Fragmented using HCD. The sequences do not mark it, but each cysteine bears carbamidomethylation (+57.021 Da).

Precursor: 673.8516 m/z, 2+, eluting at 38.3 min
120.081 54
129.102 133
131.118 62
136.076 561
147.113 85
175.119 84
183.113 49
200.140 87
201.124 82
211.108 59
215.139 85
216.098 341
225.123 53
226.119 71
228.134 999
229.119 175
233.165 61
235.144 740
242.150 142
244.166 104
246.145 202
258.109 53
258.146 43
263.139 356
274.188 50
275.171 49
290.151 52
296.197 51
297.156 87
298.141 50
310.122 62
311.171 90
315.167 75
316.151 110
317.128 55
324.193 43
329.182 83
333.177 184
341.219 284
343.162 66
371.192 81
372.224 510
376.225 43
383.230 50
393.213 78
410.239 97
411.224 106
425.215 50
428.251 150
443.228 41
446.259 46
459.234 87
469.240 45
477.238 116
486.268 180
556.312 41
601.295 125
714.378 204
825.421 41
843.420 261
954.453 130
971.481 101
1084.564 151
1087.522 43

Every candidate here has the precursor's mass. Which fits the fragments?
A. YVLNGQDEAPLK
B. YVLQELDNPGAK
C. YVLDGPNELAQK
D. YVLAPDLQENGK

Chosen: B (YVLQELDNPGAK). Matching the b and y ions to the spectrum gives 6 for A, 11 for B, 6 for C and 5 for D.

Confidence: near certain
Marked peaks: 129.102 (y1-H2O); 136.076 (imm. Y); 147.113 (y1); 200.140 (y2-H2O); 201.124 (y2-NH3); 226.119 (internal PGA); 229.119 (internal LD); 235.144 (a2); 242.150 (internal LQ); 258.109 (internal QE); 258.146 (y3-NH3); 263.139 (b2); 275.171 (y3); 341.219 (internal VLQ); 343.162 (internal LDN); 371.192 (internal LQE); 372.224 (y4); 376.225 (b3); 469.240 (y5-NH3); 477.238 (y9-H2O(2+)); 486.268 (y5); 601.295 (y6); 714.378 (y7); 843.420 (y8); 954.453 (y9-NH3); 971.481 (y9); 1084.564 (y10)